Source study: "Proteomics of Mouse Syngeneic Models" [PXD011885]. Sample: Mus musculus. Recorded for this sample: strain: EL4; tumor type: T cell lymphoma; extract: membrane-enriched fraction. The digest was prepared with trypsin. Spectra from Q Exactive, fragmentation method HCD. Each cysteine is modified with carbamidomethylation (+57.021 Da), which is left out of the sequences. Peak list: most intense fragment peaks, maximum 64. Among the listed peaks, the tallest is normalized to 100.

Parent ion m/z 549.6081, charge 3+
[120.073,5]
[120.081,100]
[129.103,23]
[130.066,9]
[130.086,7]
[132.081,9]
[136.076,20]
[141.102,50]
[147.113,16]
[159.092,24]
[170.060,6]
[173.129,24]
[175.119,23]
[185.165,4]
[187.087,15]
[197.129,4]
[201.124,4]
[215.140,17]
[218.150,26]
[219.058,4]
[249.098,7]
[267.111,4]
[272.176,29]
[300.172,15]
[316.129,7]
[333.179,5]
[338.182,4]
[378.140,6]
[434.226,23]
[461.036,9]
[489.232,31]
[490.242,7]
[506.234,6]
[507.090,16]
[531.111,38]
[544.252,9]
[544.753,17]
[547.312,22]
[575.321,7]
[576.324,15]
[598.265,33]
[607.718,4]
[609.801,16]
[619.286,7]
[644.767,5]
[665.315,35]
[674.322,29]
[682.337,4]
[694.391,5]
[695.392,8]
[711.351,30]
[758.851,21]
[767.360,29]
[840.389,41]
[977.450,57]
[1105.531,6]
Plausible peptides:
1) LWELQHEIEMYR [firm, 99%]
PTMs: none | Formula: C75H111N19O21S | Mass error: +6.2 ppm | Bonds covered: 9 of 11 | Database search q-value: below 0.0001 | Source protein: Fatty-acid amide hydrolase 1 (Faah, O08914) | Residues: 444-455 | Observed mass: 1645.802 Da | Residues whose order the peaks leave open: L4-Q5, E9-M10
Identified fragments:
mz,ion
136.076,imm(Y)
159.092,imm(W)
175.119,y1
249.098,HE-H2O internal
267.111,HE internal
272.176,a2
300.172,b2
316.129,WE internal
338.182,y2
489.232,y7 2+
544.252,y8-H2O 2+
544.753,y8-NH3 2+
598.265,y4
609.801,y9 2+
665.315,y10-H2O 2+
674.322,y10 2+
711.351,y5
758.851,y11-NH3 2+
767.360,y11 2+
840.389,y6
977.450,y7
Likely interfering peptide: KEVAFFNNFLTDAK, 3+, precursor 548.62. Ions: y1 147.113, y2 218.150, y3 333.179, y4 434.226, y5 547.312, b5 575.321